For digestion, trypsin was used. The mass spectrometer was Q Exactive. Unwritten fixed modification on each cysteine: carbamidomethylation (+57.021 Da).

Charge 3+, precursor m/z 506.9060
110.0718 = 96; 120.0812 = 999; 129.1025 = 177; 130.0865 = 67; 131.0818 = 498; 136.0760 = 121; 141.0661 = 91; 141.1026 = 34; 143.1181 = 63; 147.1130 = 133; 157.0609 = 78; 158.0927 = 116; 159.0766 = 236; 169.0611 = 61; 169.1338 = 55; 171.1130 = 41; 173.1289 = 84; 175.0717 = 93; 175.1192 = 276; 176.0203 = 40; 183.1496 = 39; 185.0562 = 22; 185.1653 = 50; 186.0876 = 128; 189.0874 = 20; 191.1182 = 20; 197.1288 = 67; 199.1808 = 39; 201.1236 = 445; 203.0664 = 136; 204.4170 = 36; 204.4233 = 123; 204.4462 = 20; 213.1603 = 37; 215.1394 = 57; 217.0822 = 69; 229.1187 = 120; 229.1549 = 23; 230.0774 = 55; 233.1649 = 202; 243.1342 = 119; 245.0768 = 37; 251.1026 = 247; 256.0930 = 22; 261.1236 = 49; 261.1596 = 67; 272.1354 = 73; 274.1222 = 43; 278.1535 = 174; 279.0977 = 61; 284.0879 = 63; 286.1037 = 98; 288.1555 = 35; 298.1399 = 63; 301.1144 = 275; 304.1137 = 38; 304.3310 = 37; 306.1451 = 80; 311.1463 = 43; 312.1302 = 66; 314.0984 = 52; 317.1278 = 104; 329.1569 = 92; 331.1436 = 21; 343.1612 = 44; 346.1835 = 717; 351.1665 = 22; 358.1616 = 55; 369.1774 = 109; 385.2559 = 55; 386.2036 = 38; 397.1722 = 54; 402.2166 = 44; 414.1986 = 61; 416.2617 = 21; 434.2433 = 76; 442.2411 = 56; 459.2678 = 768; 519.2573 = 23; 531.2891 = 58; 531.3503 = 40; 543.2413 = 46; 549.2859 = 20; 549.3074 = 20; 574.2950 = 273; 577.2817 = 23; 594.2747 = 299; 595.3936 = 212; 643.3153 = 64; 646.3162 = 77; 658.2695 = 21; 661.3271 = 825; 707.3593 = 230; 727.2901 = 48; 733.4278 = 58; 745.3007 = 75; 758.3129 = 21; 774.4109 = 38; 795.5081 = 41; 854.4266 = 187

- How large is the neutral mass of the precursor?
  1517.696 Da, where the mass equals 3 times (m/z − 1.00728).

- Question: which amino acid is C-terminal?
  Arginine (R)

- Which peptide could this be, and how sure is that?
  ANDLEDSISDIGNR
ID confidence: very strong, 99%

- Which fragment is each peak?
  175.12 → y1
346.18 → y3
459.27 → y4
574.30 → y5
661.33 → y6
774.41 → y7
186.09 → b2
301.11 → b3
414.20 → b4
543.24 → b5
658.27 → b6
745.30 → b7
272.14 → y2-NH3
329.16 → y3-NH3
442.24 → y4-NH3
643.32 → y6-H2O
169.06 → b2-NH3
284.09 → b3-NH3
397.17 → b4-NH3
727.29 → b7-H2O
158.09 → a2
386.20 → a4
288.16 → int(SIS)
343.16 → int(NDL)
358.16 → int(DLE)

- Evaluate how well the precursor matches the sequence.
  The calculated m/z comes out at 506.9059, for an error of +0.3 ppm.

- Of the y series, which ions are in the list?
  y1, y3, y4, y5, y6 and y7.

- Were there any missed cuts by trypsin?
  Zero.

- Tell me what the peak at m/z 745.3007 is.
  You are looking at b7 at m/z 745.3007, which corresponds to the first 7 residues (ANDLEDS), charge 1+.